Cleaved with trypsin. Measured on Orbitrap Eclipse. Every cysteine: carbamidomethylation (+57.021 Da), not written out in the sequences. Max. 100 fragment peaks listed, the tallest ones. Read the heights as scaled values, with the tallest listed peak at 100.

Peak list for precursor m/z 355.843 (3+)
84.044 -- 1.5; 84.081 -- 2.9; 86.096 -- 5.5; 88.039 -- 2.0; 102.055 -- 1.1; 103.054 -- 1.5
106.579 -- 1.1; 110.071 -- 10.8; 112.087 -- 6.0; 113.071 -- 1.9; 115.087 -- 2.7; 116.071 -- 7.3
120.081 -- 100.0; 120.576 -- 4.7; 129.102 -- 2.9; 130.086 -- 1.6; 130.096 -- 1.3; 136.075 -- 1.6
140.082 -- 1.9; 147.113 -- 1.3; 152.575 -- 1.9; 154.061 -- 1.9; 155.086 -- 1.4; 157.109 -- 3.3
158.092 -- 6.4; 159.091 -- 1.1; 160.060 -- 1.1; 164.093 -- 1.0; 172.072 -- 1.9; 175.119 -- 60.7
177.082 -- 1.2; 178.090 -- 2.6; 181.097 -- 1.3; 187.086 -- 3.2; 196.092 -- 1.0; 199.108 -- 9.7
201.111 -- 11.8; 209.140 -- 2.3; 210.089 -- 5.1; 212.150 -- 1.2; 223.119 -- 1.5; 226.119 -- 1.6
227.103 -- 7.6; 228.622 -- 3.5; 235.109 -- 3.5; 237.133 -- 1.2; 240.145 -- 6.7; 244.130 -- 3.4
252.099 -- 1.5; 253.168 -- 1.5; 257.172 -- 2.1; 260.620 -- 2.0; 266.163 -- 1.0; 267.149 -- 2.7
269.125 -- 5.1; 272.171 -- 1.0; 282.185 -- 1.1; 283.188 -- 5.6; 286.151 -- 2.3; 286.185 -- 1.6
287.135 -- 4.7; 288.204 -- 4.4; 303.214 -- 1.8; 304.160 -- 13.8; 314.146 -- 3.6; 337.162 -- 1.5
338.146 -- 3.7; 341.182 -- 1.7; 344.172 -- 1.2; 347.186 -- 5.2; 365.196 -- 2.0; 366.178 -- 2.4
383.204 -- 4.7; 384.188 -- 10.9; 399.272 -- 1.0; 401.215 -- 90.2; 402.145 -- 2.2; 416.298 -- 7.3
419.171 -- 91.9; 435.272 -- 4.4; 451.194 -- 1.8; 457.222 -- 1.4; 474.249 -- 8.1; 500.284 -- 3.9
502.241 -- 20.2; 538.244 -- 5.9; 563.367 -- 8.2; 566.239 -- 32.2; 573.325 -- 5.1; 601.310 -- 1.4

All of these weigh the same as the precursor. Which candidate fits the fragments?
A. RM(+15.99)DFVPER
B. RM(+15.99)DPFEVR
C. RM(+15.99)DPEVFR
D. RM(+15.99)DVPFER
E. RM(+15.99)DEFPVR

Answer: A
Tally of matched b and y ions: 9 for A, 4 for B, 4 for C, 6 for D and 4 for E.

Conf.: almost certain
Peak assignments:
120.081	immonium F
419.171	b3
401.215	y3
175.119	y1
566.239	b4
502.241	b4-CH4SO
304.160	y2
201.111	y3²⁺
384.188	y3-NH3
199.108	int. PE-CO
227.103	int. PE
240.145	b2-CH4SO
158.092	y1-NH3
112.087	immonium R-NH3
538.244	a4
210.089	b3²⁺
287.135	y2-NH3
383.204	y3-H2O
500.284	y4
157.109	y1-H2O
286.151	y2-H2O
402.145	b3-NH3
88.039	immonium D
152.575	b2²⁺
84.044	immonium E-H2O
601.310	b5-CH4SO
102.055	immonium E